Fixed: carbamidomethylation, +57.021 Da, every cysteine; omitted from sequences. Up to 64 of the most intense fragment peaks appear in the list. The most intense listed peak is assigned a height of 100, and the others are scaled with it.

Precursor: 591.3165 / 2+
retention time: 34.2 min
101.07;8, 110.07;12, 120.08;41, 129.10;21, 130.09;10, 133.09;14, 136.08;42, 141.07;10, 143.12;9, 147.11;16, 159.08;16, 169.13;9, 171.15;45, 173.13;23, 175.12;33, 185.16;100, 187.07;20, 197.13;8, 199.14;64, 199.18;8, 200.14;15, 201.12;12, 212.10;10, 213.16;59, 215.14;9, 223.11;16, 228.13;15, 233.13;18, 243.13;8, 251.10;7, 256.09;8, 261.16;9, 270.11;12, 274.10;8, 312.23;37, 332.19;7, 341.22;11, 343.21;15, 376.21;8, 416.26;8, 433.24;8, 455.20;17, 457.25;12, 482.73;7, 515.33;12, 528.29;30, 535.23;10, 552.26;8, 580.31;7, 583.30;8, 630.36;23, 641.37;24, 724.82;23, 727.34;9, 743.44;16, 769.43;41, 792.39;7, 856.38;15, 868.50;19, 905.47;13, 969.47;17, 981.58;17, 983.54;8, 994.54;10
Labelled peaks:
* 120.08 = immonium F
* 129.10 = y1-H2O
* 130.09 = y1-NH3
* 147.11 = y1
* 185.16 = a2
* 213.16 = b2
* 261.16 = y2
* 332.19 = y3
* 433.24 = y4
* 580.31 = y5
* 727.34 = y6
* 792.39 = y7-CH4SO
* 856.38 = y7
* 905.47 = y8-CH4SO
* 969.47 = y8
Proposed peptide: VLLEM(ox)FTANK (firm, 99%)
Mods: oxidation on M5
Mass error: +1.9 ppm
Explained intensity: 29%
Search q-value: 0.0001
Observed mass: 1180.618 Da
Order not fixed by the main ion series: V1-L2
Apparently also in the isolation window: VVLVQIANPAR (2+), giving y1 175.12, b2 199.14, b3 312.23, y3 343.21, y4 457.25, y5 528.29, y6 641.37, y7 769.43, y8 868.50, y9 981.58

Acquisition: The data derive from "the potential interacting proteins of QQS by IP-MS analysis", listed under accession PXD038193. The specimen is from Arabidopsis thaliana. Conditions of this sample: material: anthers; time: flower stage 12-15; genotype: QQS overexpression (35S:QQS-GFP); extract: anti-GFP immunoprecipitation. The peptides come from proteins digested with trypsin. Note that the data were acquired on LTQ with HCD fragmentation.